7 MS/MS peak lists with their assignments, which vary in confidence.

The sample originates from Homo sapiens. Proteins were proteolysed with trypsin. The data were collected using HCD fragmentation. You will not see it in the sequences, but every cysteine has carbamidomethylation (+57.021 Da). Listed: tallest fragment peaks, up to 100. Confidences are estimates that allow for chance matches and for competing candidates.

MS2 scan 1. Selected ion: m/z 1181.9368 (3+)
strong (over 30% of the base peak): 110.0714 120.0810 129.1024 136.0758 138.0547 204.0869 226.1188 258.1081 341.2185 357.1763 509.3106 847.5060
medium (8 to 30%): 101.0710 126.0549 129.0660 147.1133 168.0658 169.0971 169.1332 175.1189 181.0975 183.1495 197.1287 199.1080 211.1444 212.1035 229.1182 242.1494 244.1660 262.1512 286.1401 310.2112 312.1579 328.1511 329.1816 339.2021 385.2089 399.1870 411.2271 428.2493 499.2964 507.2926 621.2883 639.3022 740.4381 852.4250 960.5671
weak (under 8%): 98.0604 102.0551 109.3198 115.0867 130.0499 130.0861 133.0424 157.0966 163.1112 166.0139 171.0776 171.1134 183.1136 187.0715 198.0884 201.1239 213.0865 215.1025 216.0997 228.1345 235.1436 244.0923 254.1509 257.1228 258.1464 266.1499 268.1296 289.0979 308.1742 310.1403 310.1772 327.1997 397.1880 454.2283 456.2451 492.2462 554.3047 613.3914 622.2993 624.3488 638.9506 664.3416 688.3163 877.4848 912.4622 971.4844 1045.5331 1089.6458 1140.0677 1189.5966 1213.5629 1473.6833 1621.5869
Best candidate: AGEVVPPAMYQFSQYVCQQTGLQIPQLPAPPK as its M+1 isotope (fairly confident)
Explained intensity: 49% | Backbone bonds with an ion: 10 of 31 | Stretches of unproven order: A1-G2, P6-M9, Y10-I24, P25-L27, P28-A29
Peak annotations: 101.0710 -> a(2) | 102.0551 -> imm(E) | 120.0810 -> imm(F) | 129.0660 -> b(2) | 129.1024 -> y(1)-H2O | 130.0861 -> y(1)-NH3 | 133.0424 -> imm(C(cam)) | 136.0758 -> imm(Y) | 147.1133 -> y(1) | 171.1134 -> y(3)++ | 244.1660 -> y(2) | 258.1081 -> b(3) | 266.1499 -> int. PPA | 268.1296 -> int. GEV-H2O | 286.1401 -> int. GEV | 329.1816 -> a(4) | 339.2021 -> int. QIP | 341.2185 -> y(3) | 357.1763 -> b(4) | 385.2089 -> int. GEVV | 397.1880 -> int. PPAM | 428.2493 -> a(5) | 456.2451 -> b(5) | 507.2926 -> int. PQLPA | 509.3106 -> y(5) | 688.3163 -> int. PPAMYQ | 847.5060 -> y(8) | 852.4250 -> b(9)

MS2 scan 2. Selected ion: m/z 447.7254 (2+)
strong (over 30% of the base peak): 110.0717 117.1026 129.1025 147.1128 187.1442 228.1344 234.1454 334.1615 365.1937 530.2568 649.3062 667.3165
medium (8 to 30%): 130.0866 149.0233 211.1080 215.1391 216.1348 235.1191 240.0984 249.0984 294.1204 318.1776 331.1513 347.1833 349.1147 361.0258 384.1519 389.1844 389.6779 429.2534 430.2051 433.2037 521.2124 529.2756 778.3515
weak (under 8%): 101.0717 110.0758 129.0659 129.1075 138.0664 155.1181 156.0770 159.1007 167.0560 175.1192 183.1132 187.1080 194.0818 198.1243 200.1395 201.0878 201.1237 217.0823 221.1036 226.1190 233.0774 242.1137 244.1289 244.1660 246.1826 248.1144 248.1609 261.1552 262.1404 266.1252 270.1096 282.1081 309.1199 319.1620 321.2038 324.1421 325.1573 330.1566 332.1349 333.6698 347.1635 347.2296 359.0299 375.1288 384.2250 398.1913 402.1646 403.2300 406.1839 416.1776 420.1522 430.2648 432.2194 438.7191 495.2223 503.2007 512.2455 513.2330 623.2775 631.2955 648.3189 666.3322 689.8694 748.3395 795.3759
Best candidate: VQHPNGN[Deamidated]K (leaning) / VQHPN[Deamidated]GNK (doubtful)
The peaks do not settle the modification site.
Peak annotations for the first candidate: 101.0717 -> imm(Q) | 110.0717 -> imm(H) | 129.1025 -> y(1)-H2O | 130.0866 -> y(1)-NH3 | 147.1128 -> y(1) | 200.1395 -> a(2) | 211.1080 -> b(2)-NH3 | 228.1344 -> b(2) | 235.1191 -> int. HP | 244.1289 -> y(2)-H2O | 262.1404 -> y(2) | 266.1252 -> int. QH | 319.1620 -> y(3) | 334.1615 -> y(6)++ | 347.1833 -> b(3)-H2O | 365.1937 -> b(3) | 384.1519 -> int. PNGN[Deamidated] | 389.6779 -> y(7)-NH3++ | 398.1913 -> y(7)++ | 406.1839 -> int. HPNG | 416.1776 -> y(4)-NH3 | 433.2037 -> y(4) | 438.7191 -> p-H2O++ | 513.2330 -> y(5)-NH3 | 530.2568 -> y(5) | 667.3165 -> y(6) | 748.3395 -> b(7) | 778.3515 -> y(7)-NH3 | 795.3759 -> y(7)

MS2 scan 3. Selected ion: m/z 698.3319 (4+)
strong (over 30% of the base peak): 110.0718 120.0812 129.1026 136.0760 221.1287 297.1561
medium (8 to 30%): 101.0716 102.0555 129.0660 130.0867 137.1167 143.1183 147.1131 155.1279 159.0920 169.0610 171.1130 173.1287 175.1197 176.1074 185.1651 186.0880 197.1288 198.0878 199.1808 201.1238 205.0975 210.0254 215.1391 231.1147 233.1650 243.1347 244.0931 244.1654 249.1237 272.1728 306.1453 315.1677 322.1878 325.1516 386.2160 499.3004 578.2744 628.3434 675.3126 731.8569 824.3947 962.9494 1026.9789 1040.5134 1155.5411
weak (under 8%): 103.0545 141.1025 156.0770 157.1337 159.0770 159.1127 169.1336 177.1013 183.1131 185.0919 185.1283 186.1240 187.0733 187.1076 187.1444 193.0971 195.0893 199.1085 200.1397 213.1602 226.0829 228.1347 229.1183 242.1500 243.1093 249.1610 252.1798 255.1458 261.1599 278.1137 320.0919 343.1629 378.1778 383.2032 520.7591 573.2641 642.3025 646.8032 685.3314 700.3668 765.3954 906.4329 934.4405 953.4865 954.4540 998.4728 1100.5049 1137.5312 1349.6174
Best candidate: EGGVFTFGAGGYGQLGHN[Deamidated]STSHEINPR (confident)
Mass error: +6.8 ppm | Explained intensity: 66% | Backbone bonds with an ion: 21 of 26 | Stretches of unproven order: E1-G2, F5-T6, G11-Y12, G13-Q14, T20-S21
Peak annotations: 101.0716 -> imm(Q) | 102.0555 -> a(1) | 110.0718 -> imm(H) | 120.0812 -> imm(F) | 129.0660 -> int. GA | 136.0760 -> imm(Y) | 143.1183 -> int. LG-CO | 159.0770 -> a(2) | 169.0610 -> b(2)-H2O | 171.1130 -> int. LG | 175.1197 -> y(1) | 177.1013 -> int. FG-CO | 186.0880 -> int. GQ | 187.0733 -> b(2) | 195.0893 -> int. GH | 200.1397 -> int. IN-CO | 205.0975 -> int. FG | 215.1391 -> int. EI-CO | 221.1287 -> int. FT-CO | 226.0829 -> b(3)-H2O | 228.1347 -> int. IN | 231.1147 -> int. FT-H2O | 242.1500 -> int. QL | 243.1093 -> int. GAGG | 243.1347 -> int. EI | 244.0931 -> b(3) | 249.1237 -> int. FT | 255.1458 -> y(2)-NH3 | 272.1728 -> y(2) | 278.1137 -> int. GGY | 306.1453 -> int. TFG | 315.1677 -> a(4) | 325.1516 -> b(4)-H2O | 343.1629 -> b(4) | 383.2032 -> y(6)++ | 386.2160 -> y(3) | 499.3004 -> y(4) | 520.7591 -> y(9)++ | 573.2641 -> b(6)-H2O | 578.2744 -> y(10)++ | 628.3434 -> y(5) | 642.3025 -> y(18)+++ | 646.8032 -> y(11)++ | 675.3126 -> y(12)++ | 731.8569 -> y(13)++ | 765.3954 -> y(6) | 824.3947 -> y(15)++ | 934.4405 -> y(17)++ | 953.4865 -> y(8) | 962.9494 -> y(18)++ | 998.4728 -> y(19)++ | 1026.9789 -> y(20)++ | 1040.5134 -> y(9) | 1100.5049 -> y(21)++ | 1137.5312 -> y(10)-H2O | 1155.5411 -> y(10) | 1349.6174 -> y(12)

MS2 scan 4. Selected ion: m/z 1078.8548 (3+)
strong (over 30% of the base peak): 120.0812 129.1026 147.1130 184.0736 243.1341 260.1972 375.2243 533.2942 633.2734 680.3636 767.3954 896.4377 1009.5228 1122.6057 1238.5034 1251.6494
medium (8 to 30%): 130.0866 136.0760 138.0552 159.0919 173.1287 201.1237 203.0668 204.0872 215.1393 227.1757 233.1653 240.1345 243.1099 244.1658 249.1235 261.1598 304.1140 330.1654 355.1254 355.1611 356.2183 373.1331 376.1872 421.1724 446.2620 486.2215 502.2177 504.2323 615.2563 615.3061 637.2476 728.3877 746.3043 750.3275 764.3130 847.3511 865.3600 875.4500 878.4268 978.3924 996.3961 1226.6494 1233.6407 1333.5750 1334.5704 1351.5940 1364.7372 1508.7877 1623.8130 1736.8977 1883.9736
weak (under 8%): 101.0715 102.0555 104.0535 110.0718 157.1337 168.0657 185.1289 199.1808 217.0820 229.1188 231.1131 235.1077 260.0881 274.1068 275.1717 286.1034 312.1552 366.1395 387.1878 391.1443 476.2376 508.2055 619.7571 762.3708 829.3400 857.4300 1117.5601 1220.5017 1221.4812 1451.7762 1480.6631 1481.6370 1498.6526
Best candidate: SDTSLEMTMGNALFLDGSLELLESFSADIK (confident)
Mass error: +2.0 ppm | Explained intensity: 80% | Backbone bonds with an ion: 26 of 29 | Stretches of unproven order: S1-D2, G10-A12
Peak annotations: 102.0555 -> imm(E) | 104.0535 -> imm(M) | 120.0812 -> imm(F) | 129.1026 -> y(1)-H2O | 130.0866 -> y(1)-NH3 | 147.1130 -> y(1) | 157.1337 -> int. AL-CO | 173.1287 -> int. SL-CO | 185.1289 -> int. AL | 199.1808 -> int. LL-CO | 201.1237 -> int. SL | 203.0668 -> b(2) | 215.1393 -> int. LE-CO | 217.0820 -> int. DT | 227.1757 -> int. LL | 229.1188 -> int. LD | 233.1653 -> int. LF-CO | 235.1077 -> int. SF | 243.1099 -> int. GNA | 243.1341 -> int. LE | 260.0881 -> int. DGS | 260.1972 -> y(2) | 261.1598 -> int. LF | 286.1034 -> b(3)-H2O | 304.1140 -> b(3) | 312.1552 -> int. SLE-H2O | 330.1654 -> int. SLE | 356.2183 -> int. LEL | 373.1331 -> b(4)-H2O | 375.2243 -> y(3) | 376.1872 -> int. FLD | 387.1878 -> int. GSLE | 391.1443 -> b(4) | 421.1724 -> int. FSAD | 446.2620 -> y(4) | 476.2376 -> a(5) | 486.2215 -> b(5)-H2O | 504.2323 -> b(5) | 533.2942 -> y(5) | 633.2734 -> b(6) | 680.3636 -> y(6) | 746.3043 -> b(7)-H2O | 764.3130 -> b(7) | 767.3954 -> y(7) | 847.3511 -> b(8)-H2O | 865.3600 -> b(8) | 878.4268 -> y(8)-H2O | 896.4377 -> y(8) | 978.3924 -> b(9)-H2O | 996.3961 -> b(9) | 1009.5228 -> y(9) | 1122.6057 -> y(10) | 1220.5017 -> b(12)-H2O | 1221.4812 -> b(12)-NH3 | 1233.6407 -> y(11)-H2O | 1238.5034 -> b(12) | 1251.6494 -> y(11) | 1333.5750 -> b(13)-H2O | 1334.5704 -> b(13)-NH3 | 1351.5940 -> b(13) | 1364.7372 -> y(12) | 1451.7762 -> y(13) | 1481.6370 -> b(14)-NH3 | 1498.6526 -> b(14) | 1508.7877 -> y(14) | 1623.8130 -> y(15) | 1736.8977 -> y(16) | 1883.9736 -> y(17)

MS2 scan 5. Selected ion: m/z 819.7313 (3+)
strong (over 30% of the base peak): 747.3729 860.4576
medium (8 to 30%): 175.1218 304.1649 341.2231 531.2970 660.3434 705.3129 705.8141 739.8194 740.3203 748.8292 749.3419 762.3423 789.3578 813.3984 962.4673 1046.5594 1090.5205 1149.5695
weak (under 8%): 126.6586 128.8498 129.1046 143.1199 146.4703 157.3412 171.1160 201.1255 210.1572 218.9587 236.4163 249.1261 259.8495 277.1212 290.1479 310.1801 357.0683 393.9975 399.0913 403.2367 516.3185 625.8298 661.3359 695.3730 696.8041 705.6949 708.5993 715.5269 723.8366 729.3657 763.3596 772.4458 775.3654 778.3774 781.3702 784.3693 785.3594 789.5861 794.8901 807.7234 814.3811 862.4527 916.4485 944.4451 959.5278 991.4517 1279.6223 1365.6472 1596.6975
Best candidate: VNQHVQSLQSECSVLSENLER as its M+1 isotope (doubtful) / VN[Deamidated]QHVQSLQSECSVLSENLER (doubtful) / VNQHVQSLQ[Deamidated]SECSVLSENLER (doubtful) / VNQ[Deamidated]HVQSLQSECSVLSENLER (doubtful)
Peak annotations for the first candidate: 175.1218 -> y(1) | 201.1255 -> int. SL | 304.1649 -> y(2) | 531.2970 -> y(4) | 660.3434 -> y(5) | 729.3657 -> y(6)-H2O | 747.3729 -> y(6) | 749.3419 -> b(13)++ | 813.3984 -> p-H2O+++ | 860.4576 -> y(7) | 959.5278 -> y(8) | 1046.5594 -> y(9)

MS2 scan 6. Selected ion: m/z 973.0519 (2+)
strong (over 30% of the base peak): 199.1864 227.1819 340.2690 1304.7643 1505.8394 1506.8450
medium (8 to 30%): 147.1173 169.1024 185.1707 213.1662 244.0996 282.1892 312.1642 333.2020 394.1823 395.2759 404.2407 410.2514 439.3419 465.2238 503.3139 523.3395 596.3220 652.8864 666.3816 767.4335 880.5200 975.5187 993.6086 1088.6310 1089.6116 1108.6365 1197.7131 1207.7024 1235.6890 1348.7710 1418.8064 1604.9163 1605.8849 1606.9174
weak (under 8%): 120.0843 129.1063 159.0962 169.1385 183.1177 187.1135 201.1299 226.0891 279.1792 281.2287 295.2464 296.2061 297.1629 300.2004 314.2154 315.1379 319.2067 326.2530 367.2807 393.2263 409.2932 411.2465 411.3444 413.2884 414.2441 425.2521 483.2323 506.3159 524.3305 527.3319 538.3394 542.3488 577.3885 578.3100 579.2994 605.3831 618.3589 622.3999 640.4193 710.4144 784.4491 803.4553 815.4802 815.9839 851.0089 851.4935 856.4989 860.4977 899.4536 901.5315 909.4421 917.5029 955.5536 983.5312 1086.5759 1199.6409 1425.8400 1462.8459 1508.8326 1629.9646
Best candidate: LLIVSN[Deamidated]PVDILTYVAWK (tentative) / LIIVSN[Deamidated]PVDILTYVAWK (doubtful) / LIIVSNPVDILTYVAWK as its M+1 isotope (doubtful)
Peak annotations for the first candidate: -

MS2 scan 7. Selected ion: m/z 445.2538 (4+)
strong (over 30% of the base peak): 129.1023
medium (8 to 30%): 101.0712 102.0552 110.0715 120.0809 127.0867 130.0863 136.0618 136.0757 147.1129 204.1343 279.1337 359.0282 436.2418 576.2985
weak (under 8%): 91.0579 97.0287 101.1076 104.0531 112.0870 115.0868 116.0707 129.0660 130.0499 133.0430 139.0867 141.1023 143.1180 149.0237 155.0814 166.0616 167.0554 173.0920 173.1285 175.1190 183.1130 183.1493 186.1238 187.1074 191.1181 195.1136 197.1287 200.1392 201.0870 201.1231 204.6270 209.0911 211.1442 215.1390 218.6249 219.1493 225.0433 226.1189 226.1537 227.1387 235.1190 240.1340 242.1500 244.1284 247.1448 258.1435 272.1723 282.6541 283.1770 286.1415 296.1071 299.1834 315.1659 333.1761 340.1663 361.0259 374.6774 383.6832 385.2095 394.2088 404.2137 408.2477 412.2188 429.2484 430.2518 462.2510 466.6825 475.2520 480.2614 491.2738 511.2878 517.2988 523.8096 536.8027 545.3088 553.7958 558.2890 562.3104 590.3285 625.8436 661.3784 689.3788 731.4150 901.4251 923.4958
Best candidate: [Carbamyl]-KKEVAGAKPHITAAEGK (confident)
Mass error: +0.8 ppm | Explained intensity: 46% | Backbone bonds with an ion: 11 of 16 | Stretches of unproven order: K1-E3, G6-K8, P9-H10
Peak annotations: 101.1076 -> imm(K) | 102.0552 -> imm(E) | 110.0715 -> imm(H) | 129.1023 -> y(1)-H2O | 130.0863 -> y(1)-NH3 | 147.1129 -> y(1) | 186.1238 -> y(2)-H2O | 187.1074 -> y(2)-NH3 | 204.1343 -> y(2) | 226.1189 -> int. TAA-H2O | 244.1284 -> int. TAA | 283.1770 -> b(2)-NH3 | 315.1659 -> y(3)-H2O | 333.1761 -> y(3) | 404.2137 -> y(4) | 412.2188 -> b(3)-NH3 | 429.2484 -> b(3) | 462.2510 -> y(9)++ | 475.2520 -> y(5) | 511.2878 -> b(4)-NH3 | 517.2988 -> y(10)-H2O++ | 536.8027 -> b(10)-NH3++ | 545.3088 -> b(10)++ | 558.2890 -> y(6)-H2O | 576.2985 -> y(6) | 590.3285 -> y(12)++ | 625.8436 -> y(13)++ | 689.3788 -> y(7) | 923.4958 -> y(9)